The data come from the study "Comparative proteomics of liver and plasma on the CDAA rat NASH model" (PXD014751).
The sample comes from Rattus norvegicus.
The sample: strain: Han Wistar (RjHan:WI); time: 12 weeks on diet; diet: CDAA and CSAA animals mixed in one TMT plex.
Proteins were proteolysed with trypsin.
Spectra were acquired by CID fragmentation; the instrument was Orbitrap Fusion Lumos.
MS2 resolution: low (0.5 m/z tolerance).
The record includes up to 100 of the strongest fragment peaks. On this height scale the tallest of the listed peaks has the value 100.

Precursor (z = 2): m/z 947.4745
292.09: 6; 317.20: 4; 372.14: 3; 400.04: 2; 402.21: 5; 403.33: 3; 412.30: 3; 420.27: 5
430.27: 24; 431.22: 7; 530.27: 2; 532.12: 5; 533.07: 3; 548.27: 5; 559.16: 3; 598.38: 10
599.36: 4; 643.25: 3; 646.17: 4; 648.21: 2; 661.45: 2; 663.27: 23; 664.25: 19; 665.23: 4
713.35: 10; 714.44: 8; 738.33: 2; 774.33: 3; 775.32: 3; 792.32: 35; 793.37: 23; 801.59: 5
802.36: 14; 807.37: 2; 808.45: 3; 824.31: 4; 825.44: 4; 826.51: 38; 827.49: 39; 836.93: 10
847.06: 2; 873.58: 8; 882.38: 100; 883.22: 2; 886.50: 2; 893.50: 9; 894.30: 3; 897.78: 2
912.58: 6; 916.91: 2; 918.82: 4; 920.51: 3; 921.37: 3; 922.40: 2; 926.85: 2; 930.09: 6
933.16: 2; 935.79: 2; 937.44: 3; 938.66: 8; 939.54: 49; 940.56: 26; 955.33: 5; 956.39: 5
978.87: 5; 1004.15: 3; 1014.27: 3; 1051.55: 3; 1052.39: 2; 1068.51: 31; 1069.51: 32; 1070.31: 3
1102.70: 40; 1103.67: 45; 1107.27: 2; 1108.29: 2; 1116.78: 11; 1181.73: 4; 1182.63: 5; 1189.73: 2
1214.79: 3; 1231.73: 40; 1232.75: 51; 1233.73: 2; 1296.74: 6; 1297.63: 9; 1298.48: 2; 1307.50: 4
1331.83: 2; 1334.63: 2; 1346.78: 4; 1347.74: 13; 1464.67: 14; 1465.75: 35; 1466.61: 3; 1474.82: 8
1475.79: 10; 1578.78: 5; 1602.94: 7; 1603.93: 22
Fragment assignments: 292.09 [y2], 420.27 [y3], 548.27 [y4], 663.27 [y5], 792.32 [y6], 955.33 [y7], 1068.51 [y8], 1464.67 [y12], 317.20 [b1], 430.27 [b2], 598.38 [b4], 713.35 [b5], 826.51 [b6], 939.54 [b7], 1102.70 [b8], 1231.73 [b9], 1346.78 [b10], 1474.82 [b11], 1602.94 [b12], 530.27 [y4-H2O], 646.17 [y5-NH3], 774.33 [y6-H2O], 775.32 [y6-NH3], 937.44 [y7-H2O], 412.30 [b2-H2O], 808.45 [b6-H2O], 431.22 [b2 13C], 599.36 [b4 13C], 793.37 [y6 13C], 940.56 [b7 13C]
Top hit: (tmt)-SLPADILYEDQQC(cam)L [0.99]
Mods: a TMT 6/10/11-plex tag on the N-terminus and carbamidomethylation on C13
Molecular formula: C80[13C]4H133N18[15N]O28S
Calculated monoisotopic mass: 1892.9393 Da
Precursor mass error: -2.5 ppm
Backbone bonds with an ion: 11 of 13
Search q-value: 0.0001
Termini: one end was not made by the enzyme